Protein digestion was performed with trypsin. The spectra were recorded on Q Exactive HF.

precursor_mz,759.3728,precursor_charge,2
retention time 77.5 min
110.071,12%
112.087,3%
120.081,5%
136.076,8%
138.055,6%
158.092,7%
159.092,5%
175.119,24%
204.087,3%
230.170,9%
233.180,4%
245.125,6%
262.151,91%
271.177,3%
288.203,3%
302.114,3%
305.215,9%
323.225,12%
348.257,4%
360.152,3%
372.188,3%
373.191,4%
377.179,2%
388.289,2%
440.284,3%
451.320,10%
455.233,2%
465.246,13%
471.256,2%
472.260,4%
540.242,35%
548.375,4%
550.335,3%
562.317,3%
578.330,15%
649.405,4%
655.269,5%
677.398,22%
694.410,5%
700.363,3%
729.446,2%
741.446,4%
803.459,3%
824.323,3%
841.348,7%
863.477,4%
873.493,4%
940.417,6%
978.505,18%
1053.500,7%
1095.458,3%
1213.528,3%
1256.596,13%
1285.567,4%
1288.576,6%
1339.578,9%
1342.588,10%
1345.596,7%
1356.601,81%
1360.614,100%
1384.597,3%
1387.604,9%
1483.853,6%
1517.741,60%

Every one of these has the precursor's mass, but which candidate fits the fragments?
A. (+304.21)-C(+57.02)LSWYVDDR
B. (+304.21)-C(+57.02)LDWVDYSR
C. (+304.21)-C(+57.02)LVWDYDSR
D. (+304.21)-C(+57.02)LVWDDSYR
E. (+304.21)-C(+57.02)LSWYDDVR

Result: C, (+304.21)-C(+57.02)LVWDYDSR. Matches (b and y ions) = 5 for A, 9 for B, 14 for C, 11 for D and 5 for E.

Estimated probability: 0.99
Fragment ions: {"112.087": "imm R-17", "136.076": "imm Y", "158.092": "y1-17", "159.092": "imm W", "175.119": "y1", "245.125": "y2-17", "262.151": "y2", "302.114": "internal WD", "305.215": "tag ion", "360.152": "y3-17", "377.179": "y3", "465.246": "b1", "540.242": "y4", "550.335": "a2", "578.330": "b2", "649.405": "a3", "655.269": "y5", "677.398": "b3", "824.323": "y6-17", "841.348": "y6", "863.477": "b4", "940.417": "y7", "978.505": "b5", "1053.500": "y8", "1256.596": "b7", "1517.741": "precursor"}